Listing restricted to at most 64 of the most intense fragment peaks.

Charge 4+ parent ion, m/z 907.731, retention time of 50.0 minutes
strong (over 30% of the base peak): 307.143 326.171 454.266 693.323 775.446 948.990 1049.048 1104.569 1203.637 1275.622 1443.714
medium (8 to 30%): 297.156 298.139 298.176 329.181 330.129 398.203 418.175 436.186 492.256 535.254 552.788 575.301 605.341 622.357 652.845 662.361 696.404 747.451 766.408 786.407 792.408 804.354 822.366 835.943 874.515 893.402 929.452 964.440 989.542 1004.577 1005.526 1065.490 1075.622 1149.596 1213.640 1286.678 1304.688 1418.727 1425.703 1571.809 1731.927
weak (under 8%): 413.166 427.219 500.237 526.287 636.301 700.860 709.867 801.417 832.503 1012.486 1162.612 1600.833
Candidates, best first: {"SRFTIGIVDDVTNLSLPEVKPAPITAAEGTVEC[Carbamidomethyl]K": 0.99}
PTMs: carbamidomethylation on C33
Elemental formula: C159H263N41O53S
Intensity explained: 89%
Bonds covered: 26 of 33
From protein: Pyruvate:ferredoxin oxidoreductase (nifJ, C7GD83)
Residues: 389-422
Protein's organism: Roseburia intestinalis
Residues whose order the peaks leave open: S1-T4, P17-E18, P21-A22, P23-I24, C33-K34
Ions assigned:
- 298.176: internal-SLP
- 307.143: y2
- 326.171: internal-PEV
- 329.181: internal-TNL
- 330.129: internal-VDD
- 418.175: y3-18
- 427.219: internal-SLPE
- 436.186: y3
- 454.266: internal-PEVK
- 492.256: b4
- 535.254: y4
- 552.788: b10(2+)
- 605.341: b5
- 622.357: internal-PEVKPA
- 636.301: y5
- 652.845: b12(2+)
- 662.361: b6
- 693.323: y6
- 700.860: b13-18(2+)
- 709.867: b13(2+)
- 747.451: a7
- 766.408: b14(2+)
- 775.446: b7
- 786.407: y15(2+)
- 801.417: b15-17(2+)
- 804.354: y7-18
- 822.366: y7
- 835.943: y16(2+)
- 874.515: b8
- 893.402: y8
- 948.990: y18(2+)
- 964.440: y9
- 989.542: b9
- 1005.526: y19(2+)
- 1049.048: y20(2+)
- 1065.490: y10
- 1104.569: b10
- 1162.612: y22(2+)
- 1203.637: b11
- 1275.622: y12
- 1286.678: b12-18
- 1304.688: b12
- 1418.727: b13
- 1425.703: y14-18
- 1443.714: y14
- 1571.809: y15
- 1600.833: b15-18
- 1731.927: b16

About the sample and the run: Derived from Roseburia intestinalis L1-82. The study asks how the gut Firmicute Roseburia intestinalis degrades dietary β-mannans. Cultures grown on YCFA with glucose or acetylated galactoglucomannan (AcGGM) as sole carbon source were compared by label-free proteomics of gel-fractionated proteins. Protein cleavage by trypsin. MS2 spectra: HCD, acquired on Q Exactive.